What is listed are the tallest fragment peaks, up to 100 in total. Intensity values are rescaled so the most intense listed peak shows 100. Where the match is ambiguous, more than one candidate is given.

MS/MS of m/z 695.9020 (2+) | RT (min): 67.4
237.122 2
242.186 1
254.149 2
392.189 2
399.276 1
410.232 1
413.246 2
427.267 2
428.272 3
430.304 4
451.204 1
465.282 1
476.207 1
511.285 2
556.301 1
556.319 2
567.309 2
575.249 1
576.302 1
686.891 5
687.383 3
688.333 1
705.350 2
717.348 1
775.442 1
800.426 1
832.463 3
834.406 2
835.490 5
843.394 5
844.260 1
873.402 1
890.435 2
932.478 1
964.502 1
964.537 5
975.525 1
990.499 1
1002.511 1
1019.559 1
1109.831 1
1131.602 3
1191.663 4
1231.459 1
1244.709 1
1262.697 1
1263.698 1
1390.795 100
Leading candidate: KANIEYLEGLIK, probability 0.99
Mods: none; Molecular formula: C64H107N15O19; Theoretical neutral mass: 1389.7868 Da; Bond coverage: 8 of 11; Order taken from the database: N3-I4, Y6-L7, G9-L10
Explained peaks:
242.19: y2-H2O
410.23: b4-NH3
427.27: b4
430.30: y4
556.30: b5
686.89: parent-H2O++
687.38: parent-NH3++
832.46: b7
835.49: y7
964.54: y8
1131.60: b10
1191.66: y10
1244.71: b11
1262.70: y11
1263.70: y11 isotope
1390.80: parent

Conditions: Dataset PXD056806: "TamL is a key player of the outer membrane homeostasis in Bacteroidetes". The analysed material came from Flavobacterium johnsoniae. Conditions of this sample: medium: CYE medium. The proteins had been digested by trypsin. Instrument of acquisition: timsTOF Pro.